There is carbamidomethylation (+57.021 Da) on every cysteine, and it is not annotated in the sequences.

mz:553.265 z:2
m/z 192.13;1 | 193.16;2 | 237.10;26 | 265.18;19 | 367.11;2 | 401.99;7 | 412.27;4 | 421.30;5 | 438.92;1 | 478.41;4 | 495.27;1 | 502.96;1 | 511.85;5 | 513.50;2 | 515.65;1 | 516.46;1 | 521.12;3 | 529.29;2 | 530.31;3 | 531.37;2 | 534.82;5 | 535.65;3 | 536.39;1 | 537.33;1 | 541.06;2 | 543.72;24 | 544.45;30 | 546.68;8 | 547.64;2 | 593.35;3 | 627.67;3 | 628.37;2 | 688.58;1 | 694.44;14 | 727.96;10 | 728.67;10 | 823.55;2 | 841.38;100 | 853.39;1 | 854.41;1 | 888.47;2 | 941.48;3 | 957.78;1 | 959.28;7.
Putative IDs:
#1 TYFTDM(ox)LAK [0.99]
Modifications: oxidation on M6
Formula: C50H76N10O16S
Theoretical neutral mass: 1104.5161 Da
Explained intensity: 65%
Backbone bonds with an ion: 5 of 8
Observed mass: 1104.515 Da
Residues whose order the peaks leave open: T1-Y2, M6-L7, A8-K9
Annotated peaks: 478.41 y4, 593.35 y5, 694.44 y6, 841.38 y7, 421.30 y7++, 265.18 b2, 412.27 b3, 628.37 b5, 888.47 b7, 823.55 y7-H2O, 495.27 b4-H2O, 941.48 b8-H2O, 237.10 a2, 544.45 p-H2O++

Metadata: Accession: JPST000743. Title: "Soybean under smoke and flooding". The sample: organism: Glycine max. The protease here was trypsin. The spectra were recorded on LTQ Orbitrap. Fragments were measured at unit resolution, so match them within 0.5 m/z.